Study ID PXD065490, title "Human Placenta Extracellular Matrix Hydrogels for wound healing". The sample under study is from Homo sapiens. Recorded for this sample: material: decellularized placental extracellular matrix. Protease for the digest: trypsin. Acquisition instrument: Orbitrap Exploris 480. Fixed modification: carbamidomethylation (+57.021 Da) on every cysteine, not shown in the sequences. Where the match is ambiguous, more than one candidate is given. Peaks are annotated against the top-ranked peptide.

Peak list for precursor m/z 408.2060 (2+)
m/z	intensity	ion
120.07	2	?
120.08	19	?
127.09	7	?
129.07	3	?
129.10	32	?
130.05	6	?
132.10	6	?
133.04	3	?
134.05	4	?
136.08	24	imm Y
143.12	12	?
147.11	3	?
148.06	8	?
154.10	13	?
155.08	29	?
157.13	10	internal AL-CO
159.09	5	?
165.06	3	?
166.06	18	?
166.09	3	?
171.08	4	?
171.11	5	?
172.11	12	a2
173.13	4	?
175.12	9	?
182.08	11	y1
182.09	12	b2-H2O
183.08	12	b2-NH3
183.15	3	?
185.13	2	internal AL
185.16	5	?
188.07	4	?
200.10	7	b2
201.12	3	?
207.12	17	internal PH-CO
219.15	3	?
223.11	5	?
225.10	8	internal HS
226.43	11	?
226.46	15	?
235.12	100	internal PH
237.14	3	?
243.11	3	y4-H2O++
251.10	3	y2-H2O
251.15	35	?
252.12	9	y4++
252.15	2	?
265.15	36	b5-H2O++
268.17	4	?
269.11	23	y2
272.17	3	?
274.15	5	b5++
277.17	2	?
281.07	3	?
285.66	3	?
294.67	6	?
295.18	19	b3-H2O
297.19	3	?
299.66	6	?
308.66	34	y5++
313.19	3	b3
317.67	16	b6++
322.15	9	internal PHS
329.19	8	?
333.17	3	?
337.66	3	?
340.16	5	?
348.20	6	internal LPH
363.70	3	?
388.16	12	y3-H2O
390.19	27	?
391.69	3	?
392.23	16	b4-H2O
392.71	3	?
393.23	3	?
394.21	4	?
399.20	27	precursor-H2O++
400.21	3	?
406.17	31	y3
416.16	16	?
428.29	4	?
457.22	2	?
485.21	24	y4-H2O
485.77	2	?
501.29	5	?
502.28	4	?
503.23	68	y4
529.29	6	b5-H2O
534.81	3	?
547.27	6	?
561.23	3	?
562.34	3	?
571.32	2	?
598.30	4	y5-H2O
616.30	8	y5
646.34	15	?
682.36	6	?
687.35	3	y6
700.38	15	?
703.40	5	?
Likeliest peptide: QALPHSY
Probability: 99%
Other contenders: none found
Modifications: none | Molecular formula: C37H54N10O11 | Precursor error: +0.1 ppm | Explained intensity: 55% | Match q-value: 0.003 | Protein's organism: Homo sapiens | Termini: one end was not made by the enzyme | Residues whose order the peaks leave open: none